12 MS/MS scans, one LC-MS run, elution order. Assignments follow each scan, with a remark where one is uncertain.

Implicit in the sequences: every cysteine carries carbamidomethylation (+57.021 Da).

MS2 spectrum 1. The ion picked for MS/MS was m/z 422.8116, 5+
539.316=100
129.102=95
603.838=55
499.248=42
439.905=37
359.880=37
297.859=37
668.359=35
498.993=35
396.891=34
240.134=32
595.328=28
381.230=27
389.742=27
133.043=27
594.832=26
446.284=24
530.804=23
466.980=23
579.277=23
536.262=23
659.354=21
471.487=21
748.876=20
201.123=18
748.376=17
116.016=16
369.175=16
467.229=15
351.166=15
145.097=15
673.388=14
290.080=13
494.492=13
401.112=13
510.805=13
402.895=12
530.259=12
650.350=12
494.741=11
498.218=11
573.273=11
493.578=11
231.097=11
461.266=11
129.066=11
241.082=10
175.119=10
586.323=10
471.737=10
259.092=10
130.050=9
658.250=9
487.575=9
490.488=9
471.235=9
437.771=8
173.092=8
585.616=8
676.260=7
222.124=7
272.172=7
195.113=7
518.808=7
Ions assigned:
175.12 → y1
272.17 → y2
389.74 → y6++
446.28 → y7++
297.86 → y7+++
510.81 → y8++
539.32 → y9++
359.88 → y9+++
603.84 → y10++
402.90 → y10+++
668.36 → y11++
748.38 → y12++
499.25 → y12+++
381.23 → y6-NH3++
437.77 → y7-NH3++
530.80 → y9-NH3++
594.83 → y10-H2O++
595.33 → y10-NH3++
659.35 → y11-H2O++
201.12 → a2
231.10 → EE-CO internal
241.08 → EE-H2O internal
259.09 → EE internal
290.08 → EC internal
133.04 → imm(C(cam))
748.88 → y12++ M+1
Rank 1: VEKEECEEGEIPRPRPR
Conf.: high
Molecular formula: C87H144N28O31S
Calculated mass: 2109.0273 Da
Bonds covered: 9 of 16

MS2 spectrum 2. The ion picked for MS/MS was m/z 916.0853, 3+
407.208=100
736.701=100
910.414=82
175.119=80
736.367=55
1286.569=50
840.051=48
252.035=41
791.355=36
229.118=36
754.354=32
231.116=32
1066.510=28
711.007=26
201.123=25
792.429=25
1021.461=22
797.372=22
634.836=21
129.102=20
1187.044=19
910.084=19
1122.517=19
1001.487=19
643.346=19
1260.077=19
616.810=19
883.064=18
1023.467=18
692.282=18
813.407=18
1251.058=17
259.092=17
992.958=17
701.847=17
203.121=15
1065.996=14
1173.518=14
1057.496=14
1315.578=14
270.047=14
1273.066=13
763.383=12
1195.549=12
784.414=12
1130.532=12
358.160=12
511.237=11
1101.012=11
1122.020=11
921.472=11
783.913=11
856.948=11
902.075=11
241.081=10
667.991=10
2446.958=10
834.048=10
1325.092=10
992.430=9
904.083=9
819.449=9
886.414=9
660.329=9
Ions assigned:
175.12 → y1
763.38 → y6
643.35 → y10++
792.43 → y13++
856.95 → y14++
921.47 → y15++
1001.49 → y16++
1066.00 → y17++
1130.53 → y18++
840.05 → y20+++
883.06 → y21+++
229.12 → b2
358.16 → b3
992.43 → b16++
1173.52 → b19++
1286.57 → b21++
634.84 → y10-NH3++
783.91 → y13-NH3++
1057.50 → y17-NH3++
1122.02 → y18-NH3++
1251.06 → y20-NH3++
1315.58 → y21-NH3++
201.12 → a2
910.08 → p-H2O+++
910.41 → p-NH3+++
784.41 → y13-NH3++ M+1
1122.52 → y18-NH3++ M+1
Rank 1: VEEEEECEEGQIP(+15.99)RPRPQHPER
Conf.: very low
Close rivals: VEEEEECEEGQIPRP(+15.99)RPQHPER, very low

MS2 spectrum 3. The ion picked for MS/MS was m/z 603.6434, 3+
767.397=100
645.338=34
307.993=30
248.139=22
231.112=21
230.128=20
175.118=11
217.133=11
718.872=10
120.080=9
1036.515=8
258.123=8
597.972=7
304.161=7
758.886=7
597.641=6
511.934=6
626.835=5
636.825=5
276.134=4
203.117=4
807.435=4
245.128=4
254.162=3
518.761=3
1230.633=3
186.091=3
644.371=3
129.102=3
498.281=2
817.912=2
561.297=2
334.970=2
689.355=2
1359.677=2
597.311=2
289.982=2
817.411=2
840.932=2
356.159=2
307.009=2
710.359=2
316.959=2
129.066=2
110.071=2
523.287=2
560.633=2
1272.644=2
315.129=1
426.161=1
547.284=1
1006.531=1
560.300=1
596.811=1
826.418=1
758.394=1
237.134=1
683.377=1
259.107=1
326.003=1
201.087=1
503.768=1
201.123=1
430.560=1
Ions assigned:
175.12 → y1
304.16 → y2
561.30 → y4
689.36 → y5
826.42 → y6
1036.52 → y8
518.76 → y8++
596.81 → y9++
645.34 → y10++
718.87 → y11++
767.40 → y12++
511.93 → y12+++
840.93 → y13++
276.13 → b2
817.91 → b13++
1272.64 → y10-NH3
636.83 → y10-NH3++
710.36 → y11-NH3++
758.39 → y12-H2O++
758.89 → y12-NH3++
258.12 → b2-H2O
259.11 → b2-NH3
356.16 → b3-NH3
248.14 → a2
597.64 → p-H2O+++
597.97 → p-NH3+++
217.13 → FP-CO internal
245.13 → FP internal
254.16 → PR internal
498.28 → PFPR internal
110.07 → imm(H)
120.08 → imm(F)
Rank 1: QFPFPRPP(+15.99)HQKEER
Conf.: very low
Close rivals: QFPFPRP(+15.99)PHQKEER, very low

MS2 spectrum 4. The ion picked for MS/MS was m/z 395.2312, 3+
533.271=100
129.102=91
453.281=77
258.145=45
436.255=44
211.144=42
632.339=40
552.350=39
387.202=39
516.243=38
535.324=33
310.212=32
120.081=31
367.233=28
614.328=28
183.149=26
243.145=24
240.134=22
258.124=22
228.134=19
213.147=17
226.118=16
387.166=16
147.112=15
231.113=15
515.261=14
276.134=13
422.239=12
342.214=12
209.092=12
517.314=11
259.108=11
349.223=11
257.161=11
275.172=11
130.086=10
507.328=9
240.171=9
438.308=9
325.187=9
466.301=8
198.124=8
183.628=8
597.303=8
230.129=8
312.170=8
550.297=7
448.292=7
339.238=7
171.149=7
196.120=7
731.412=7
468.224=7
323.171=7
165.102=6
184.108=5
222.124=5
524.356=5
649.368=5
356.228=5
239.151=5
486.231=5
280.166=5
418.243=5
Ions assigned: none made
Rank 1: not identified

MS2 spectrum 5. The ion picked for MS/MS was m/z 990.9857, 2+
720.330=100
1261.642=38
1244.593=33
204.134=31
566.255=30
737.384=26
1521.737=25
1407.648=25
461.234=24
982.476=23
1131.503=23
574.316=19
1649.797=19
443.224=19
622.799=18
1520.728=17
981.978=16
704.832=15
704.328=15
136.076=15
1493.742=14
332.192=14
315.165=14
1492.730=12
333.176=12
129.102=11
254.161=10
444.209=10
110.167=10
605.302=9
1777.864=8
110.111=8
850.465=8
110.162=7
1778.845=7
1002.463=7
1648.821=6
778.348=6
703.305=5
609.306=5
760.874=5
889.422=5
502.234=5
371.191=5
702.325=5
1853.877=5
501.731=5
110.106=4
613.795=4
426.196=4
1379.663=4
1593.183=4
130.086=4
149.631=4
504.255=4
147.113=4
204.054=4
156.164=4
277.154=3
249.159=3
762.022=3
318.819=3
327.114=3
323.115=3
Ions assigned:
147.11 → y1
204.13 → y2
333.18 → y3
461.23 → y4
574.32 → y5
737.38 → y6
850.47 → y7
1261.64 → y11
254.16 → b2
504.26 → b4
605.30 → b5
720.33 → b6
1002.46 → b9
501.73 → b9++
1131.50 → b10
566.26 → b10++
1244.59 → b11
622.80 → b11++
1407.65 → b12
704.33 → b12++
1520.73 → b13
760.87 → b13++
889.42 → b15++
129.10 → y1-H2O
130.09 → y1-NH3
315.17 → y3-H2O
443.22 → y4-H2O
444.21 → y4-NH3
702.33 → b6-H2O
703.31 → b6-NH3
613.80 → b11-H2O++
1379.66 → a12
1492.73 → a13
981.98 → p-H2O++
982.48 → p-NH3++
249.16 → IY-CO internal
277.15 → IY internal
371.19 → QEI internal
136.08 → imm(Y)
502.23 → b9++ M+1
704.83 → b12++ M+1
1493.74 → a13 M+1
1521.74 → b13 M+1
Rank 1: RPSYTN(+0.98)GPQEIYIQQ(+0.98)GK
Conf.: medium
Close rivals: RPSYTN(+0.98)GPQEIYIQ(+0.98)QGK, very low
Organism: Glycine max

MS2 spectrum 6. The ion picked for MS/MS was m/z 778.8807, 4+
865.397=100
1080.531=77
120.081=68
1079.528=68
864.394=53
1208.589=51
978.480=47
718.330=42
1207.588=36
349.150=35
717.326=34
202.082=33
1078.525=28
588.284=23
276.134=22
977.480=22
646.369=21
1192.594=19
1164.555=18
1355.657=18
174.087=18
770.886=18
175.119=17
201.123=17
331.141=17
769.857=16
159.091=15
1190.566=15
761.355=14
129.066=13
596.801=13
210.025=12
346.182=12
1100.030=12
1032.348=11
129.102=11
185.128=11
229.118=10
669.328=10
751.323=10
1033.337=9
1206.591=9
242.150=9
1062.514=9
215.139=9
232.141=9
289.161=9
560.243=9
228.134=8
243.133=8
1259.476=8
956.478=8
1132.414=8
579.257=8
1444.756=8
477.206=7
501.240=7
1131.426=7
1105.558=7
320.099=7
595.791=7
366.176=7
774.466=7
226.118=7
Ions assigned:
175.12 → y1
1444.76 → y13
956.48 → y17++
1100.03 → y19++
1164.56 → y20++
229.12 → b2
201.12 → a2
159.09 → imm(W)
Rank 1: VESEGGLIETWN(+0.98)SQHPELQCAGVTVSKR
Conf.: low
Close rivals: VESEGGLIETWNSQ(+0.98)HPELQCAGVTVSKR, very low

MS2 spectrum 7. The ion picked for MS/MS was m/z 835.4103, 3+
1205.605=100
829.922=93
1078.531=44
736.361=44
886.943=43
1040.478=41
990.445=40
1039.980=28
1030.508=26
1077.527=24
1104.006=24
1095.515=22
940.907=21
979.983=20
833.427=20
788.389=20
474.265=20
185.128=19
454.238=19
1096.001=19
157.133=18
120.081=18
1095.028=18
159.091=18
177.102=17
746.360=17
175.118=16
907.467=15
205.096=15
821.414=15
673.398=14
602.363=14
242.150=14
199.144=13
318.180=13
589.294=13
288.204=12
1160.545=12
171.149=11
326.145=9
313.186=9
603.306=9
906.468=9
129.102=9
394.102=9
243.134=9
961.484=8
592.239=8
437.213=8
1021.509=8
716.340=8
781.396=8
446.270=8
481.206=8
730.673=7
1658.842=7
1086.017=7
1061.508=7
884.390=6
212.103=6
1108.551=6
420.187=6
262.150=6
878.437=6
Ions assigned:
175.12 → y1
788.39 → y7
746.36 → y13++
940.91 → y16++
990.45 → y17++
1039.98 → y18++
1104.01 → y19++
1160.55 → y20++
185.13 → b2
157.13 → a2
313.19 → VVN internal
120.08 → imm(F)
1040.48 → y18++ M+1
Rank 1: ALIQVVNCN(+0.98)GERVFDGELQEGR
Conf.: medium
Close rivals: ALIQVVN(+0.98)CNGERVFDGELQEGR, very low
Organism: Glycine max

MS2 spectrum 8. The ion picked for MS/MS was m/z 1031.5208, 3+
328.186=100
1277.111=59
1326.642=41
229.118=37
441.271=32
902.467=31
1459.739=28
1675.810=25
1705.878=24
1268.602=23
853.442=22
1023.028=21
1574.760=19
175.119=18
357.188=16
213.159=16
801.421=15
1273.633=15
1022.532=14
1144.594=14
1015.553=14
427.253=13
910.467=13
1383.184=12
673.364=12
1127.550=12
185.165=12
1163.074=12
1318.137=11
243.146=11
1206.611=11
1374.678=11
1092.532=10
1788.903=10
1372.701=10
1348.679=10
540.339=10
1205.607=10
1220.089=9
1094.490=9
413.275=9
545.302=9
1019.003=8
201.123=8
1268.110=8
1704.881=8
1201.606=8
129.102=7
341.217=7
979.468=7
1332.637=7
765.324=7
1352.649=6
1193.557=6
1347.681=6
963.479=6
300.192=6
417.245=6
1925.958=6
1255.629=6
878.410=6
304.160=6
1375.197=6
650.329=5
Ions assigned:
175.12 → y1
304.16 → y2
417.25 → y3
545.30 → y4
673.36 → y5
801.42 → y6
902.47 → y7
1015.55 → y8
1144.59 → y9
1273.63 → y10
1372.70 → y11
1459.74 → y12
1574.76 → y13
1675.81 → y14
1788.90 → y15
1925.96 → y16
963.48 → y16++
1127.55 → y19++
1163.07 → y20++
1220.09 → y21++
1277.11 → y22++
1326.64 → y23++
1383.18 → y24++
229.12 → b2
328.19 → b3
441.27 → b4
540.34 → b5
910.47 → b17++
1255.63 → y10-H2O
1019.00 → y17-NH3++
1268.11 → y22-H2O++
1268.60 → y22-NH3++
1318.14 → y23-NH3++
1374.68 → y24-NH3++
201.12 → a2
300.19 → a3
413.28 → a4
185.17 → VL-CO internal
213.16 → VL internal
427.25 → DVLV internal
Rank 1: LDVLVNNAAEQHLTN(+0.98)SVEEITQQQLER
Conf.: high
Molecular formula: C130H214N38O49
Calculated mass: 3091.5422 Da
Bonds covered: 23 of 26
Organism: Glycine max

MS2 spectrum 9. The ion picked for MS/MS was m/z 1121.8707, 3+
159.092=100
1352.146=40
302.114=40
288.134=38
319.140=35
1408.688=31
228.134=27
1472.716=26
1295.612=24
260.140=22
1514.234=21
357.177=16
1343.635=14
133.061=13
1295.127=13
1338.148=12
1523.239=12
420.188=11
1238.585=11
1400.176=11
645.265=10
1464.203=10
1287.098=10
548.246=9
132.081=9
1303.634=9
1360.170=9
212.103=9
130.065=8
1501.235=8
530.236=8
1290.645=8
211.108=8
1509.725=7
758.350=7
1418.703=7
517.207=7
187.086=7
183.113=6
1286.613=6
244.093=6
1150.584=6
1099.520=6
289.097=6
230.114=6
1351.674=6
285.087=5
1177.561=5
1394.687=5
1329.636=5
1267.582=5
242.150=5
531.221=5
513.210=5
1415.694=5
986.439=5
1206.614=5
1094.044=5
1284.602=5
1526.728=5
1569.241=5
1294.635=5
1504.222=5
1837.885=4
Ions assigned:
133.06 → y1
319.14 → y2
420.19 → y3
548.25 → y4
1837.89 → y16
1303.63 → y23++
1360.17 → y24++
1504.22 → y26++
228.13 → b2
357.18 → b3
517.21 → b4
645.27 → b5
758.35 → b6
986.44 → b8
1099.52 → b9
1284.60 → b11
1526.73 → b13
1238.59 → b21++
1295.61 → b23++
1352.15 → b24++
1408.69 → b25++
1472.72 → b26++
1523.24 → b27++
302.11 → y2-NH3
530.24 → y4-H2O
531.22 → y4-NH3
1294.64 → y23-H2O++
1295.13 → y23-NH3++
1351.67 → y24-NH3++
1415.69 → y25-NH3++
211.11 → b2-NH3
1267.58 → b11-NH3
1287.10 → b23-NH3++
1343.64 → b24-NH3++
1400.18 → b25-NH3++
1464.20 → b26-NH3++
1514.23 → b27-H2O++
212.10 → QT-H2O internal
230.11 → QT internal
242.15 → QL internal
244.09 → NE internal
260.14 → TW-CO internal
288.13 → TW internal
289.10 → CQ internal
159.09 → imm(W)
Rank 1: LNECQLNNLNALEPDHRVESEGGLIQTWN
Conf.: high
Molecular formula: C142H223N43O50S
Calculated mass: 3362.5950 Da
Bonds covered: 16 of 28
Organism: Glycine max

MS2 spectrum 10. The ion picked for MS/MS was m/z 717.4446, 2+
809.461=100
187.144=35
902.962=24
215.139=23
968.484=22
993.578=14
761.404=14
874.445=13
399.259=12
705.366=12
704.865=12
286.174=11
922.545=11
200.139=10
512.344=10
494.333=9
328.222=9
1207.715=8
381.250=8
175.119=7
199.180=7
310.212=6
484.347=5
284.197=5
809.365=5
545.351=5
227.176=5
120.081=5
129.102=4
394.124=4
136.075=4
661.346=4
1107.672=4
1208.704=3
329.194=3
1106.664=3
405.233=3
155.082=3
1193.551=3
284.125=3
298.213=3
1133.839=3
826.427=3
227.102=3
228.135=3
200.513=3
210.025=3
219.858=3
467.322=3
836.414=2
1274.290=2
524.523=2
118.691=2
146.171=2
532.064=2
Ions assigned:
175.12 → y1
329.19 → y3
809.46 → y7
405.23 → y7++
922.55 → y8
993.58 → y9
1106.66 → y10
1207.72 → y11
227.18 → b2
328.22 → b3
512.34 → b5
310.21 → b3-H2O
494.33 → b5-H2O
199.18 → a2
484.35 → a5
155.08 → PG internal
187.14 → IT-CO internal
215.14 → IT internal
286.17 → TLA internal
298.21 → LAI internal
381.25 → AIPV internal
399.26 → ITLA internal
1107.67 → y10 M+1
Rank 1: LITLAIPVNK(+42.01)PGR
Conf.: fairly high
Molecular formula: C66H116N18O17
Calculated mass: 1432.8766 Da
Bonds covered: 7 of 12

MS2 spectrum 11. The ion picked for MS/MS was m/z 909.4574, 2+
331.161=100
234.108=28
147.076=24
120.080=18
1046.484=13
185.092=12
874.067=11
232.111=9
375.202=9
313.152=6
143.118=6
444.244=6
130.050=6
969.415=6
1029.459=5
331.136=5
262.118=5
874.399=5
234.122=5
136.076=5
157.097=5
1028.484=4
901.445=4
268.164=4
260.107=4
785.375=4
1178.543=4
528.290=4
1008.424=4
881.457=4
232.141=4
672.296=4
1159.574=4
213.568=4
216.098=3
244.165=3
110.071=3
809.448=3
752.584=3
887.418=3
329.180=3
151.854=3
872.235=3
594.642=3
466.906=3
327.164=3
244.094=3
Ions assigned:
147.08 → y1
234.11 → y2
331.16 → y3
444.24 → y4
262.12 → b2
375.20 → b3
1046.48 → b10
1159.57 → b11
130.05 → y1-NH3
216.10 → y2-H2O
313.15 → y3-H2O
1028.48 → b10-H2O
1029.46 → b10-NH3
234.12 → a2
157.10 → PS-CO internal
185.09 → PS internal
244.09 → QD internal
329.18 → ISQ internal
120.08 → imm(F)
Rank 1: NFLAGSQDNVISQIPSQ
Conf.: high
Molecular formula: C78H124N22O28
Calculated mass: 1816.8955 Da
Bonds covered: 8 of 16

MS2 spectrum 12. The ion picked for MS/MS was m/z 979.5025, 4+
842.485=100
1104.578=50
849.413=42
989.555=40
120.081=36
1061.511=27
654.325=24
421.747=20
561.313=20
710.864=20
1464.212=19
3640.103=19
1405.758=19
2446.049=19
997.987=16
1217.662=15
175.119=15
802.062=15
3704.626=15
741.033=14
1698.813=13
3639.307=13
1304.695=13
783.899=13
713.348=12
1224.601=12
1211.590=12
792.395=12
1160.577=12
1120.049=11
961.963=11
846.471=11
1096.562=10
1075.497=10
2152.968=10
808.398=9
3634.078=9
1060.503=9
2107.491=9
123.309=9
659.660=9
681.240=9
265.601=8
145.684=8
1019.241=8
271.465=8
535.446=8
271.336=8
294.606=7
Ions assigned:
175.12 → y1
561.31 → y4
842.49 → y7
421.75 → y7++
989.56 → y8
1104.58 → y9
1217.66 → y10
1304.70 → y11
1405.76 → y12
654.33 → b12++
710.86 → b13++
792.40 → b14++
849.41 → b15++
961.96 → b17++
713.35 → b20+++
1060.50 → b20-H2O++
1160.58 → b22-H2O++
1211.59 → b23-NH3++
120.08 → imm(F)
Rank 1: LRHN(+0.98)IGQTSSPDIYNPQAGSVTTATSLDFPALSWLR
Conf.: low
Close rivals: LRHNIGQ(+0.98)TSSPDIYNPQAGSVTTATSLDFPALSWLR, very low

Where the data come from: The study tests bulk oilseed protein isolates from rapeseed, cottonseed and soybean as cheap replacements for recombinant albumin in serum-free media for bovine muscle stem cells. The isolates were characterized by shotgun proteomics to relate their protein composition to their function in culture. Conditions of this sample: organism: Glycine max; material: soybean protein isolate; extract: alkaline extraction, acid precipitation, soluble at pH 7.2, ultrafiltration 3 kDa. Digestion: trypsin. The spectra come from Orbitrap Exploris 480, and fragmentation was by HCD.